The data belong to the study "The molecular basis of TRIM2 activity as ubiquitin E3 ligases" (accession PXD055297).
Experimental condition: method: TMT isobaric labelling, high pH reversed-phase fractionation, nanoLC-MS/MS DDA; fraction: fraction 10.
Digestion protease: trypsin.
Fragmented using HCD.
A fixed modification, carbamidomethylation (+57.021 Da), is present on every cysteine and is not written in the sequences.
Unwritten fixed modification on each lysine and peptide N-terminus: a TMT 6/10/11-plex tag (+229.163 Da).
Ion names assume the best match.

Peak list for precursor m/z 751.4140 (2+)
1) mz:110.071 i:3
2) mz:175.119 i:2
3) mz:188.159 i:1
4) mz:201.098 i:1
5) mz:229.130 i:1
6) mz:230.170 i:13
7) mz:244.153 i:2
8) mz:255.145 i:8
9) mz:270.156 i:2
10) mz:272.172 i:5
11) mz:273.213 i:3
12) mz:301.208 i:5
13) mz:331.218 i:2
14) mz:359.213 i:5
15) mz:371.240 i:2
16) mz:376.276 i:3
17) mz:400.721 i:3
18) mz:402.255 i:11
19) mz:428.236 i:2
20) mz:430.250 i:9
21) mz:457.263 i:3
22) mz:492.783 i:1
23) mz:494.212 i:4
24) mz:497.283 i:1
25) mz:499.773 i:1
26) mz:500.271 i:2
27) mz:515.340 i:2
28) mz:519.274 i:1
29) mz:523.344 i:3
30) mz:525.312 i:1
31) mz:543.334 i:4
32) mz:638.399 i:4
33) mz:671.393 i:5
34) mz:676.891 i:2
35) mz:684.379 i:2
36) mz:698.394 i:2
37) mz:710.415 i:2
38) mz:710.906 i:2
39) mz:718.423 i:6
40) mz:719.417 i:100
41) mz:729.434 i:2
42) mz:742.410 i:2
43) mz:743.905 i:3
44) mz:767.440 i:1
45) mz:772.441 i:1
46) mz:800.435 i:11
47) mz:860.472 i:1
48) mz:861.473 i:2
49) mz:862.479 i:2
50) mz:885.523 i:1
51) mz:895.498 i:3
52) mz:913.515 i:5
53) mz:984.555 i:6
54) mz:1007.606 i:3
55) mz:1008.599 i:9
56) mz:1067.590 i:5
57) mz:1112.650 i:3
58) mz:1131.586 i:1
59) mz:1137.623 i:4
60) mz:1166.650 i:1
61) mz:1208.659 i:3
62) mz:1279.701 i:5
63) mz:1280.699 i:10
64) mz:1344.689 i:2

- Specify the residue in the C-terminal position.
  Residue: arginine (R).

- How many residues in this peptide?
  The peptide is 11 residues long.

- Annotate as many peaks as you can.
  parent-CH4SO++ at 719.417, intact tag at 230.170, b5 at 800.435, a2 at 402.255, b2 at 430.250, y2-NH3 at 255.145, b7 at 984.555, y2 at 272.172, b6 at 913.515, b8-CH4SO at 1067.590, b1 at 301.208, b4 at 671.393, b3 at 543.334, y10-CH4SO at 1137.623, y6-CH4SO at 638.399, a1 at 273.213, y8-CH4SO at 895.498, y1 at 175.119, parent-H2O++ at 742.410, a3 at 515.340, y3 at 371.240, y7-CH4SO at 767.440, a5 at 772.441, b8 at 1131.586, a6 at 885.523, y5-CH4SO at 525.312

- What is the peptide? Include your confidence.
  1. AEIQELAM[Oxidation]VPR [99%]